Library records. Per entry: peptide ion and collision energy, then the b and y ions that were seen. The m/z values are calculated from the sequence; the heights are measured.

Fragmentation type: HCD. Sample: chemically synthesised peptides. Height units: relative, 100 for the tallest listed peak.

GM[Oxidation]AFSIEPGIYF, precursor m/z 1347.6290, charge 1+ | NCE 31
(205.06 13) = b2
(276.10 29) = b3
(329.15 27) = y2
(423.17 8) = b4
(510.20 6) = b5
(596.31 100) = y5
(623.29 7) = b6
(725.35 7) = y6
(752.33 4) = b7
(906.40 5) = b9
(1019.49 7) = b10

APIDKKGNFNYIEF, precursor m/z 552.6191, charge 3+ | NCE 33
(166.09 100) = y1
(169.10 22) = b2
(282.18 5) = b3
(295.13 6) = y2
(397.21 8) = b4
(486.27 2) = b9++
(525.30 2) = b5
(543.29 16) = b10++
(624.82 38) = b11++
(653.40 1) = b6
(681.36 8) = b12++
(745.89 5) = b13++
(824.46 2) = b8
(971.53 3) = b9
(1085.57 2) = b10
(1248.64 2) = b11

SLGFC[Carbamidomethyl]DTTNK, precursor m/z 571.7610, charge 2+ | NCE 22
(147.11 2) = y1
(201.12 46) = b2
(258.14 11) = b3
(261.16 3) = y2
(362.20 3) = y3
(369.66 3) = y6++
(405.21 5) = b4
(443.19 5) = y7++
(463.25 3) = y4
(471.70 22) = y8++
(528.24 10) = y9++
(565.24 2) = b5
(578.28 7) = y5
(680.27 1) = b6
(738.31 30) = y6
(885.38 10) = y7
(942.40 100) = y8